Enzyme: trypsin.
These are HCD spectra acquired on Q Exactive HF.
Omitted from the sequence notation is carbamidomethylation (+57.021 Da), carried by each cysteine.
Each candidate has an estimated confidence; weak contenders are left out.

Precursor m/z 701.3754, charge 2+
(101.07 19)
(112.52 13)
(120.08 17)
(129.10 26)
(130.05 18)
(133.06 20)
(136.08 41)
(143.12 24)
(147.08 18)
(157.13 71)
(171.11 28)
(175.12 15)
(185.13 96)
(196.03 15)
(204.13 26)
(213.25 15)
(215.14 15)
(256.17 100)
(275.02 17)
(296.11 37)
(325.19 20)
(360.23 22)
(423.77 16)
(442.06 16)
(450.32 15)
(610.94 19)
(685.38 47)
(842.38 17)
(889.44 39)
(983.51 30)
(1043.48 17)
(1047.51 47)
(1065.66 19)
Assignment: AIAVSAGM[Oxidation]PDLGVGK
Est. probability: 99%
Competing matches: -
Backbone bonds with an ion: 7 of 14; Observed mass: 1400.736 Da
Peak assignments: {"y2": 204.13, "y4": 360.23, "y7": 685.38, "y9": 889.44, "y11": 1047.51, "b2": 185.13, "b3": 256.17, "y1-H2O": 129.10, "y11-CH4SO": 983.51, "a2": 157.13, "internal AV-CO": 143.12, "internal AV": 171.11}